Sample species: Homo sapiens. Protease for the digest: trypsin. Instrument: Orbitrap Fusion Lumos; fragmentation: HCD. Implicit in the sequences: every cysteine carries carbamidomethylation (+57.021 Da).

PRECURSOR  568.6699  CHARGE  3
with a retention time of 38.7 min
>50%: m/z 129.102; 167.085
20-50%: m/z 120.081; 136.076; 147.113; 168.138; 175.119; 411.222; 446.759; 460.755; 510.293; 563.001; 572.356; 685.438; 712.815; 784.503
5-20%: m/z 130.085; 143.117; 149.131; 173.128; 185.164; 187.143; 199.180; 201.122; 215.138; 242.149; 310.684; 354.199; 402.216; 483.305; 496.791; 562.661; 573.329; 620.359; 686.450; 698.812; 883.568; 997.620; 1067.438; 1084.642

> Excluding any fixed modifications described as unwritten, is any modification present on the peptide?
The answer is no.

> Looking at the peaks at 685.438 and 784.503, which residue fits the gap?
The match is valine (V): gap 99.065, residue mass 99.068.

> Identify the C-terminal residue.
R = arginine.

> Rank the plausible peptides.
#1 RVVQHSNVVINLIGR (prob. 0.99)

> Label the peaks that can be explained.
b2-17^2 at 120.08; y1 at 175.12; b5^2 at 310.68; b6^2 at 354.20; b7-18^2 at 402.22; b7^2 at 411.22; b8^2 at 460.76; b4 at 483.31; b9^2 at 510.29; precursor-18^3 at 562.66; precursor-17^3 at 563.00; y5 at 572.36; b5 at 620.36; y6 at 685.44; y7 at 784.50; y8 at 883.57; y9 at 997.62; y10 at 1084.64

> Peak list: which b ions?
b4, b5, b6, b7, b8 and b9.

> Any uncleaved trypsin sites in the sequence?
Cleavage was missed after R1, for a total of 1.

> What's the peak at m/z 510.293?
Peak m/z 510.293 -> b9^2: the first 9 residues (RVVQHSNVV), charge 2+.

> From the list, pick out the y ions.
y1, y5, y6, y7, y8, y9 and y10.